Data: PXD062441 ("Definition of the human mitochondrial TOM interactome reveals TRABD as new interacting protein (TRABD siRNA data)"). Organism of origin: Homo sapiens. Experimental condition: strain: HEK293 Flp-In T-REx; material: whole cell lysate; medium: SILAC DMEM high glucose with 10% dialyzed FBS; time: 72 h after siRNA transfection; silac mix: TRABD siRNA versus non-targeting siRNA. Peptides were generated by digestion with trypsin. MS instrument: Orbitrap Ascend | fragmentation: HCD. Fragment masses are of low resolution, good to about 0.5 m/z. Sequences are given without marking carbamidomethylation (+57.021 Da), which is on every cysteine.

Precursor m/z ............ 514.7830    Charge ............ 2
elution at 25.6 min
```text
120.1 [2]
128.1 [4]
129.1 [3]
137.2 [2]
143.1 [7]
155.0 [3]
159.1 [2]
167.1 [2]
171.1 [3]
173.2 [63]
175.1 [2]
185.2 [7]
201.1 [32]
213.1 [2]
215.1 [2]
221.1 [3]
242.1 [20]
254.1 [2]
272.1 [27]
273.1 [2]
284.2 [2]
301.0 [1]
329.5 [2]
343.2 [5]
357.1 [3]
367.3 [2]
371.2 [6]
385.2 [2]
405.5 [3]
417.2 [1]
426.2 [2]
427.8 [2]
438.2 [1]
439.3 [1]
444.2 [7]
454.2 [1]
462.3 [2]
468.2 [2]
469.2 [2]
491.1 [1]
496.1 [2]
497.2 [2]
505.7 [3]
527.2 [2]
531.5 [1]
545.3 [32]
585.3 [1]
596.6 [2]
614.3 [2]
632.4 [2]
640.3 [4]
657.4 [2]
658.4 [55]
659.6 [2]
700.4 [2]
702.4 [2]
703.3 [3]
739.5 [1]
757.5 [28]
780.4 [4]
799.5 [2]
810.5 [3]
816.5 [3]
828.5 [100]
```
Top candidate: TVAVITSDGR[+10.0083]
Probability: 99%
PTMs: a heavy SILAC label on R10
Calculated monoisotopic mass: 1027.5537 Da
Precursor error: -2.2 ppm
Intensity explained: 80%
Bond coverage: 8 of 9
Taxon: Homo sapiens
Peak annotations:
mz,ion
185.2,y1+
242.1,y2+
357.1,y3+
444.2,y4+
545.3,y5+
658.4,y6+
757.5,y7+
828.5,y8+
201.1,b2+
272.1,b3+
371.2,b4+
167.1,y1-H2O+
527.2,y5-H2O+
640.3,y6-H2O+
810.5,y8-H2O+
173.2,a2+
343.2,a4+
816.5,a9+